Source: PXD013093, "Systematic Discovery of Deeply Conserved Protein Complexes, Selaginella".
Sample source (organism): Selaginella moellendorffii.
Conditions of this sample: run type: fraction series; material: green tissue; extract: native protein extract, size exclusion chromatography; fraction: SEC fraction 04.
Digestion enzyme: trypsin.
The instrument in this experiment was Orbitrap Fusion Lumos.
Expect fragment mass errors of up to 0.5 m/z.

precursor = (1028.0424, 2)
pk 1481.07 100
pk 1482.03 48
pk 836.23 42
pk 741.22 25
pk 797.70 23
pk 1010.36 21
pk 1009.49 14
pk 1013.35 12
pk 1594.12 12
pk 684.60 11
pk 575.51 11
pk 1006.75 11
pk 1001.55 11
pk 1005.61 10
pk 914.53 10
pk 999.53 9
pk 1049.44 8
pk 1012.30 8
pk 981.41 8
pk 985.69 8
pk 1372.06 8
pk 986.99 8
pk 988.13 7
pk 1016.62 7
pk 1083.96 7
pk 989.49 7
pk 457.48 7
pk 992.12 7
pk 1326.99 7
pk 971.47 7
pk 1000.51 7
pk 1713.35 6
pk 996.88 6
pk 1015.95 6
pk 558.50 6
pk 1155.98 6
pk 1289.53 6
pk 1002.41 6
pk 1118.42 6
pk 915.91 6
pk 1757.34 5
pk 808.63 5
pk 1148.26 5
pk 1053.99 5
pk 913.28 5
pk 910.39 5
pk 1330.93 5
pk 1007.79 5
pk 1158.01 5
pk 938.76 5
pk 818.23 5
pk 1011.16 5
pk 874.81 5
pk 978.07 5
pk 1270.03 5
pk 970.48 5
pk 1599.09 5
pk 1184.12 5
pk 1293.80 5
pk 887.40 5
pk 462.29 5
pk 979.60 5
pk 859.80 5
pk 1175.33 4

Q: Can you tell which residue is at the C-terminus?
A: Arginine [R].

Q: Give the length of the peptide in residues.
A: Peptide length = 19 residues.

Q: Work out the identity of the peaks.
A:
457.48,y4
684.60,y6
797.70,y7
1155.98,y10
1270.03,y11
1326.99,y12
1481.07,y14
741.22,y14++
1594.12,y15
914.53,y17++
971.47,y18++
575.51,b5
1372.06,b13
1599.09,b15
558.50,b5-NH3
1482.03,y14 iso1

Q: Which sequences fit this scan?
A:
1) NLAYLPGGNNMLLNINPAR: very strong, 99%

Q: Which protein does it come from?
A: Prohibitin (SELMODRAFT_144735, D8QQF5), residues 260 to 278.

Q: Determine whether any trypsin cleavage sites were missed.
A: No.

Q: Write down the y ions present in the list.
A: y4, y6, y7, y10, y11, y12, y14, y15, y17 and y18.

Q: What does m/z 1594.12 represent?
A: Ion y15 is the peak at m/z 1594.12: the last 15 residues (LPGGNNMLLNINPAR), charge 1+.